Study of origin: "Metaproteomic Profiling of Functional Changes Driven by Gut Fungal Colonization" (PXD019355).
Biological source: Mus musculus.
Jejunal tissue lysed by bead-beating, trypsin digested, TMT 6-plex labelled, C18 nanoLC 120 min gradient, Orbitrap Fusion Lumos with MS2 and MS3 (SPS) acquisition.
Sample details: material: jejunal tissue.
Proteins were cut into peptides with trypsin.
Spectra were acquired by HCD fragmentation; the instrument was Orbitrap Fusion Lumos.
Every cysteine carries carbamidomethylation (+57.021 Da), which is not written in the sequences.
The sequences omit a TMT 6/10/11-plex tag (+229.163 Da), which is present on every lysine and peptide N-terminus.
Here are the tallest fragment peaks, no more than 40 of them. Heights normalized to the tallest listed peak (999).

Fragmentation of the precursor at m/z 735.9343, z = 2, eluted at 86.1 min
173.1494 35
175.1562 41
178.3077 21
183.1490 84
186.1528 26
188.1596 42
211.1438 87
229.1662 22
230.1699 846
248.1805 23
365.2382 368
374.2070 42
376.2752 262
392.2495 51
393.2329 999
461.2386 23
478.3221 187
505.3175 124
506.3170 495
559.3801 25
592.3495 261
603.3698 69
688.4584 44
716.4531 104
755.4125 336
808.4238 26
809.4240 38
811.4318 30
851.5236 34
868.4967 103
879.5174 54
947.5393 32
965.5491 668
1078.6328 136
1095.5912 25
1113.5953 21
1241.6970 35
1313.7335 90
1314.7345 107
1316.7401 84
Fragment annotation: int(LP-CO) 183.1490, int(LP) 211.1438, intact tag 230.1699, a1 365.2382, int(PIY) 374.2070, y1 376.2752, b1 393.2329, int(PIYS) 461.2386, a2 478.3221, y2 505.3175, b2 506.3170, y3 592.3495, b3 603.3698, a4 688.4584, b4 716.4531, y4 755.4125, a5 851.5236, y5 868.4967, b5 879.5174, y6-H2O 947.5393, y6 965.5491, y7 1078.6328, b7 1095.5912
First choice: YLPIYSEK
Confidence in the match: 99%
Next best: n/a
Modified residues: only the fixed ones | Monoisotopic mass: 1469.8536 Da | Matched intensity: 88% | Source protein: Myosin-11 (Myh11, O08638) | Species: Mus musculus | Residues whose order the peaks leave open: none